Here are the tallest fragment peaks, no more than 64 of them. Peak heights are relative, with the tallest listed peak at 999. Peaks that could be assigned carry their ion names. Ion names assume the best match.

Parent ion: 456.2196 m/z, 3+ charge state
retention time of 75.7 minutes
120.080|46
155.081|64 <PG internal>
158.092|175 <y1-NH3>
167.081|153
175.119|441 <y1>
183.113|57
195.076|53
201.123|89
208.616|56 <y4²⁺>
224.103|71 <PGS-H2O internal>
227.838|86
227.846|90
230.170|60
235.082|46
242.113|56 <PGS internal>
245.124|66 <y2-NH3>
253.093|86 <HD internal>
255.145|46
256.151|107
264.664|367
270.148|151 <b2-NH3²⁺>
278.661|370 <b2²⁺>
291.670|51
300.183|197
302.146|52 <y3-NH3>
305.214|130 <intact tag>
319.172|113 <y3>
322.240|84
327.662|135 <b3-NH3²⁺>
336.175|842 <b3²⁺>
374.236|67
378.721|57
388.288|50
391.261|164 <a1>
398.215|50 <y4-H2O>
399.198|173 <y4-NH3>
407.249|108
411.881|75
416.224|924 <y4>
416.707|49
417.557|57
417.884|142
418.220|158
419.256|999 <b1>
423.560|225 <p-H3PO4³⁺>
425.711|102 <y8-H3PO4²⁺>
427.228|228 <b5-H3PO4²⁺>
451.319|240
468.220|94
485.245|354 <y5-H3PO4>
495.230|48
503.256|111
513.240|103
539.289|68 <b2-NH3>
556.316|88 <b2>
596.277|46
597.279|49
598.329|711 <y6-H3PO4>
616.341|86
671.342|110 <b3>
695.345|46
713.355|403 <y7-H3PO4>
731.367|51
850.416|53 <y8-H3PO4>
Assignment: [TMTpro]-NHDLS[Phospho]PGSR
Reliability: very high
PTMs: a TMTpro tag on the N-terminus and phosphorylation on S5
Molecular formula: C47[13C]7H89N16[15N]2O21P
Calculated monoisotopic mass: 1365.6363 Da
Precursor error: +0.5 ppm
Share of listed intensity explained: 70%
Cleavages seen: 6 of 8
Source protein: DNA polymerase theta (POLQ, O75417)
Protein positions: 1782-1790
Protein's organism: Homo sapiens
Precursor neutral mass: 1365.637 Da

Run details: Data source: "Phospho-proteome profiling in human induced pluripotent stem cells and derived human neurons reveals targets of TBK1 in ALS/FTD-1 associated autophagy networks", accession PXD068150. Sample from Homo sapiens. Recorded for this sample: method: TMTpro 18-plex, Orbitrap HCD MS2. Proteins were subjected to digestion with trypsin. Which fragmentation method? HCD.